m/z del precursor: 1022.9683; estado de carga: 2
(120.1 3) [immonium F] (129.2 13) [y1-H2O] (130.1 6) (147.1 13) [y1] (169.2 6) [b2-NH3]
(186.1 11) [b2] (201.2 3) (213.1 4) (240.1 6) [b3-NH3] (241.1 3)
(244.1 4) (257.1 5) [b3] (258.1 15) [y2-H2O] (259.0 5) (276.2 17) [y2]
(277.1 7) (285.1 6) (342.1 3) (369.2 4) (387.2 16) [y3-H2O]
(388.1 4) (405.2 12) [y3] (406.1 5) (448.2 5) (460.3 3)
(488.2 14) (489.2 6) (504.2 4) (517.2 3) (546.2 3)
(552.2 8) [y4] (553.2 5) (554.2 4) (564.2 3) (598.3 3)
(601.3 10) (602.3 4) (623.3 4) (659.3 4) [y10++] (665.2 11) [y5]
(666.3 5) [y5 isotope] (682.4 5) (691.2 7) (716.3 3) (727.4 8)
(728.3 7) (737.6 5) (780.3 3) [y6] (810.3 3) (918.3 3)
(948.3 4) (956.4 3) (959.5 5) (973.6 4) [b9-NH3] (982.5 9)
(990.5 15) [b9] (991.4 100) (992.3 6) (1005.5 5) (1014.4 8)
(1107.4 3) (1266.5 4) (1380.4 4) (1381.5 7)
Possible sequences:
1. GQASLDRFDFQDLM(ox)EEK 99%
Molecular formula: C87H133N23O32S; Theoretical neutral mass: 2043.9208 Da; Mass error: +0.6 ppm; Explained intensity: 34%; Backbone bonds with an ion: 10 of 16; Measured neutral mass: 2043.922 Da; Residues the ladder does not order: G1-Q2, S4-R7, F8-D9, F10-Q11

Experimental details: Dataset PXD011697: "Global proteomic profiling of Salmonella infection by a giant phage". Material from Salmonella phage SPN3US was analysed. Sample details: material: cells; medium: M9CA medium with glucose. Enzyme: trypsin. Run on Orbitrap Fusion Lumos. The fragment scans are low resolution (about ±0.5 m/z).